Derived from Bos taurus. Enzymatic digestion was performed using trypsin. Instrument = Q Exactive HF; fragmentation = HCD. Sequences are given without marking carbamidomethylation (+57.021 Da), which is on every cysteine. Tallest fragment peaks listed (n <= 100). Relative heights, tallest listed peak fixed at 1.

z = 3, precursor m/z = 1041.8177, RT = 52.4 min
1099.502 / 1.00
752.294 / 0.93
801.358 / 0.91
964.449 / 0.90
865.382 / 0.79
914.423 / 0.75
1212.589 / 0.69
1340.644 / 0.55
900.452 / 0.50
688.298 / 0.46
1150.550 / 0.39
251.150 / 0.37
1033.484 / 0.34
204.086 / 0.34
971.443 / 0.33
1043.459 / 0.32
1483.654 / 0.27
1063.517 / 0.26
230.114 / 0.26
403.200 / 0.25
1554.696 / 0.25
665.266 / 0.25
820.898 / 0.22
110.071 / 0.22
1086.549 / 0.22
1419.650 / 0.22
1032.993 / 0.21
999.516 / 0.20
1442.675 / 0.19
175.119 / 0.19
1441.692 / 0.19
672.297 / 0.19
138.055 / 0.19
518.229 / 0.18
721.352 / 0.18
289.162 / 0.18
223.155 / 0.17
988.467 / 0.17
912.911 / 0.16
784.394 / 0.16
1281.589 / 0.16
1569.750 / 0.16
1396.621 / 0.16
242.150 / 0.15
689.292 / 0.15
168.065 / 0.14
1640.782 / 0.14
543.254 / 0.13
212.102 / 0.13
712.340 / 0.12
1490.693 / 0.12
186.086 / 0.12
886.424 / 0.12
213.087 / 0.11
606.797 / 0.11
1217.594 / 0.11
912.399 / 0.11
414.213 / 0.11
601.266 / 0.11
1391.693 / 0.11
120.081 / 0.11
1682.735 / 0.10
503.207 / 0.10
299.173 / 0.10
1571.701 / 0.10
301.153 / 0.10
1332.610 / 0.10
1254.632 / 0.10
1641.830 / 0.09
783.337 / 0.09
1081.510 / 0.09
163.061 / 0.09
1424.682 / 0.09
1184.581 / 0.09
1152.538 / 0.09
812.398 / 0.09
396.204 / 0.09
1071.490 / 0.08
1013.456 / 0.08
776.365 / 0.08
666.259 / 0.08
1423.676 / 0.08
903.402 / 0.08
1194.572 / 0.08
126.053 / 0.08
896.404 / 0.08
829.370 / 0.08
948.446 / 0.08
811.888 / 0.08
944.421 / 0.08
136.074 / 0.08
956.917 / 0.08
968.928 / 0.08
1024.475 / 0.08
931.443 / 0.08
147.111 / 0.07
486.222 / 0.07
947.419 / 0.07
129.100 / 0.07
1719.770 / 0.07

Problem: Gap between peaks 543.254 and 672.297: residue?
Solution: Observed 129.043, residue mass 129.043, matched to glutamate (E).

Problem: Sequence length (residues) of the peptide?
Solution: Its length is 27 residues.

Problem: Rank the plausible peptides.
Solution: HLYEEELGQLQTQASDMSVVLSM(+15.99)DNNR (very strong)

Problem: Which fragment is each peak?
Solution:
- b9, 1099.502
- y6, 752.294
- y8, 964.449
- y7, 865.382
- b7, 914.423
- b10, 1212.589
- b11, 1340.644
- y8-CH4SO, 900.452
- y6-CH4SO, 688.298
- y10, 1150.550
- b2, 251.150
- b8, 971.443
- y13, 1483.654
- y9, 1063.517
- int(QT), 230.114
- y3, 403.200
- y14, 1554.696
- y5, 665.266
- b14++, 820.898
- Imm-H, 110.071
- y10-CH4SO, 1086.549
- y13-CH4SO, 1419.650
- y9-CH4SO, 999.516
- y1, 175.119
- b12, 1441.692
- b5, 672.297
- y4, 518.229
- b12++, 721.352
- y2, 289.162
- a2, 223.155
- y11, 1281.589
- b13, 1569.750
- y12, 1396.621
- int(QL), 242.150
- b14, 1640.782
- b4, 543.254
- int(QT-H2O), 212.102
- b12-H2O++, 712.340
- y14-CH4SO, 1490.693
- int(GQ), 186.086
- a7, 886.424
- b10++, 606.797
- y11-CH4SO, 1217.594
- b3, 414.213
- y5-CH4SO, 601.266
- y15, 1682.735
- int(LGQ), 299.173
- y12-CH4SO, 1332.610
- b12-H2O isotope, 1424.682
- b3-H2O, 396.204
- b19-H2O++, 1071.490
- b12-H2O, 1423.676
- b10-H2O, 1194.572
- b14-H2O++, 811.888
- Imm-Y, 136.074
- b8++, 486.222
- y8-NH3, 947.419

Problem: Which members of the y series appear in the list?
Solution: y1, y2, y3, y4, y5, y6, y7, y8, y9, y10, y11, y12, y13, y14 and y15.

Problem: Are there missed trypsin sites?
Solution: Zero missed sites.